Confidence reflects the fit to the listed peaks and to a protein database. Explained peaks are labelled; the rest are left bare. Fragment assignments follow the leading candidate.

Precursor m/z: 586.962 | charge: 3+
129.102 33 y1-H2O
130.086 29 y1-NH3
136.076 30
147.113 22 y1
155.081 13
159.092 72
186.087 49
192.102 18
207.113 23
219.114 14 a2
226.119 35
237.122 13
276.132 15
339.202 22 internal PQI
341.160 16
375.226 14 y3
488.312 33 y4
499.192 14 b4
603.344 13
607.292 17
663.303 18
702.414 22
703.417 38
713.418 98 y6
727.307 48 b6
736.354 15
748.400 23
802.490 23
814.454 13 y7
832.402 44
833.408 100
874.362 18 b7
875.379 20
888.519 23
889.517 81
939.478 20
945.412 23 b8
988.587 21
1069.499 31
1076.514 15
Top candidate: M[Oxidation]VDHVEFATPQIIDK (99%)
Modified residues: oxidation on M1; Intensity explained: 32%; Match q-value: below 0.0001; Protein: Nuclear protein localization protein 4 (SMACR_04337, A0A8S9A514); Species: Sordaria macrospora; Observed mass: 1757.864 Da

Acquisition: Organism: Sordaria macrospora. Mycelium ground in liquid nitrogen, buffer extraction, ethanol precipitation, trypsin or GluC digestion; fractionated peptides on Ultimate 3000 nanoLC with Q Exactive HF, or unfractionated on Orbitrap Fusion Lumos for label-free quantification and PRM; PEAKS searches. Recorded for this sample: strain: R19027 (wild type); genotype: wild type; genome: PRJNA391581; material: mycelium; time: 7 days; medium: BMM liquid medium; method: trypsin digestion, pH 8. The proteins were cleaved with trypsin.